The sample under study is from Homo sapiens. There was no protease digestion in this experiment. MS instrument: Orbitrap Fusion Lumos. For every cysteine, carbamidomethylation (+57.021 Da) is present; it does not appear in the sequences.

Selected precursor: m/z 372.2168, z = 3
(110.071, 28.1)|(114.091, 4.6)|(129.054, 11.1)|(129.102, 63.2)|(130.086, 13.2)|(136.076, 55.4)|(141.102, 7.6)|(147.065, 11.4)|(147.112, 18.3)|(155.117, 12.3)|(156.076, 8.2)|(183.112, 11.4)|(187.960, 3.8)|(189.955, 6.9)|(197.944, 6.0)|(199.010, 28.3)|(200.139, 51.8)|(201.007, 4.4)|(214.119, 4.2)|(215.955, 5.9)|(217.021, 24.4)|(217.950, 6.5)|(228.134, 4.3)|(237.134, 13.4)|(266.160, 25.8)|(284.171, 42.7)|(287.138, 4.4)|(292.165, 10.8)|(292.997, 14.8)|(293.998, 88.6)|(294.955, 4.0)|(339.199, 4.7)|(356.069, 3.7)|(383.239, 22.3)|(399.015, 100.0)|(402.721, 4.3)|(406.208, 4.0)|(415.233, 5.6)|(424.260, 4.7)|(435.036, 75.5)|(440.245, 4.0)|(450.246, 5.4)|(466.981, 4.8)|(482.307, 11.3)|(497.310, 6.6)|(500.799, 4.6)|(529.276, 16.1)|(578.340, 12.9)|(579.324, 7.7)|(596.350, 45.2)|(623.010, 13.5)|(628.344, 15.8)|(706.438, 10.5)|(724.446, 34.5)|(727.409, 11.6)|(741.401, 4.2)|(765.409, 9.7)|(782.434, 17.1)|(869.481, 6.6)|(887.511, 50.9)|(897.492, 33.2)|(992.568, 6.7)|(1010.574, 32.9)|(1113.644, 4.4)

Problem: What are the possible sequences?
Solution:
1) NIYKNVVHK | 99%

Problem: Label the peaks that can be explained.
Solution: 147.112 (y(1)); 284.171 (y(2)); 383.239 (y(3)); 482.307 (y(4)); 596.350 (y(5)); 724.446 (y(6)); 887.511 (y(7)); 500.799 (y(8)^2); 228.134 (b(2)); 129.102 (y(1)-18); 130.086 (y(1)-17); 266.160 (y(2)-18); 579.324 (y(5)-17); 200.139 (a(2)); 406.208 (internal-YKN); 450.246 (internal-NVVH); 110.071 (immonium H); 136.076 (immonium Y)

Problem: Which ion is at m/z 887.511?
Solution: At m/z 887.511 the ion is y(7), which denotes the last 7 residues (YKNVVHK), charge 1+.

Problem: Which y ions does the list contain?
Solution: y1, y2, y3, y4, y5, y6, y7 and y8.

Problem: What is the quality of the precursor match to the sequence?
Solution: A theoretical m/z of 372.2171 puts the error at -0.8 ppm.

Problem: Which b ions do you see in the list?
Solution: b2.